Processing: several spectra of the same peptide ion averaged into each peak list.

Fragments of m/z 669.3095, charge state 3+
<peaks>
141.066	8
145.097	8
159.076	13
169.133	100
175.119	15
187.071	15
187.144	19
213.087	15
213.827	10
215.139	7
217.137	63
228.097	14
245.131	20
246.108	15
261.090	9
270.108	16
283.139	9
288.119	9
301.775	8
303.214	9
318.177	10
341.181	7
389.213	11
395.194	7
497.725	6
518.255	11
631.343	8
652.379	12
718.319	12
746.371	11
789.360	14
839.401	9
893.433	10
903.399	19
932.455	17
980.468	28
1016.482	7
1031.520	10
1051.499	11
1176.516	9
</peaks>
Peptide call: LMETLNQC(cam)INAGHEM(ox)TK
Estimated confidence: 0.90
Other candidates: none
Molecular formula: C81H136N24O29S3
Monoisotopic mass: 2004.9067 Da
Intensity explained: 26%
From protein: Protein SopA (sopA, P62556)
Location: 3-19
Order not shown by the fragments: L1-M2, E3-Q7, G12-E14, M15-K17
Peaks accounted for:
a2	217.137
b2	245.131
y8	903.399
y7	789.360
y6	718.319
y10	1176.516
y8-CH4SO	839.401
y9	1016.482
y3	395.194

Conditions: The specimen is from Escherichia coli. Fragmentation mode: HCD.